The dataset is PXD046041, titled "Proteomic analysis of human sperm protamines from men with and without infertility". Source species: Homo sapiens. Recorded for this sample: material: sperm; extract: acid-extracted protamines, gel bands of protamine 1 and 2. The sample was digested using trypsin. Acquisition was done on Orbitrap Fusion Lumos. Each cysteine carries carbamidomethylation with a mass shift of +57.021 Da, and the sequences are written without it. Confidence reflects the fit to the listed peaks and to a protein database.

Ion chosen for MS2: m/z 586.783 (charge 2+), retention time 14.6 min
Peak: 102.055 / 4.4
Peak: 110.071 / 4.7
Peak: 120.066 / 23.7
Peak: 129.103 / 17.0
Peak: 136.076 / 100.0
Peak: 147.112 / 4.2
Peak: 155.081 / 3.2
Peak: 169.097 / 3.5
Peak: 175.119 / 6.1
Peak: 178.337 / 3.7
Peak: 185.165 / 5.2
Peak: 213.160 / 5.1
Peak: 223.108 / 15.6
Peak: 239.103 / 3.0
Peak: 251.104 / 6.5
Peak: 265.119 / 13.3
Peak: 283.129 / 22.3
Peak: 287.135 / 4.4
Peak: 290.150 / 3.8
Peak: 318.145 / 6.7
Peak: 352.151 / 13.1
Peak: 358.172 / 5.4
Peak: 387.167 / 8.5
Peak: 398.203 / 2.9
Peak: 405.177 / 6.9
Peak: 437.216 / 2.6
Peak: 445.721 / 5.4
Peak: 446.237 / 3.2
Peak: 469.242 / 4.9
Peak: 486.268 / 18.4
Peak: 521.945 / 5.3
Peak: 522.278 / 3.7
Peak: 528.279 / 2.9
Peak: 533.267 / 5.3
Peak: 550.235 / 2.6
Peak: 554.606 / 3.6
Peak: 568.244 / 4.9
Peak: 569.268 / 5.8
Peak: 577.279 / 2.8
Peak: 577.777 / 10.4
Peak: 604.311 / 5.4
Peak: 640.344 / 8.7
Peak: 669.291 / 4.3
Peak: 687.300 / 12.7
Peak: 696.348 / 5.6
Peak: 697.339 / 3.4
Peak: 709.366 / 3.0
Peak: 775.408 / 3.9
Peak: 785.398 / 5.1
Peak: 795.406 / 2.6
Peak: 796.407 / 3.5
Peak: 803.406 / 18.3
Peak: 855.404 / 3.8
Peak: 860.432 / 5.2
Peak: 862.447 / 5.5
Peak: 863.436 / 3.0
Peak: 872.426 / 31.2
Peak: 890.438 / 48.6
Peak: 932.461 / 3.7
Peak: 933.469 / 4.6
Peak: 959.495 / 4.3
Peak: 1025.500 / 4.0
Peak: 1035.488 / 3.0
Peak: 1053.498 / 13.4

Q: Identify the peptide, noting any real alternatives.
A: KTGQAPGYSYT
Conf.: very strong, 99%

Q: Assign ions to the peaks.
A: 120.066: y1, 283.129: y2, 687.300: y6, 486.268: b5, 640.344: b7, 803.406: b8, 890.438: b9, 445.721: b9++, 1053.498: b10, 102.055: y1-H2O, 265.119: y2-H2O, 352.151: y3-H2O, 669.291: y6-H2O, 398.203: b4-NH3, 469.242: b5-NH3, 785.398: b8-H2O, 872.426: b9-H2O, 1035.488: b10-H2O, 775.408: a8, 862.447: a9, 1025.500: a10, 577.777: precursor-H2O++, 155.081: internal PG, 169.097: internal AP, 223.108: internal YS-CO, 251.104: internal YS, 287.135: internal TGQ, 318.145: internal PGY, 358.172: internal TGQA, 405.177: internal PGYS, 568.244: internal PGYSY, 136.076: Imm-Y

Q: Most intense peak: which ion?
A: m/z 136.076 is Imm-Y: the immonium ion of tyrosine.

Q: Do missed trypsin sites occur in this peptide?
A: Yes, 1: after K1.

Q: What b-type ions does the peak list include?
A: b5, b7, b8, b9 and b10.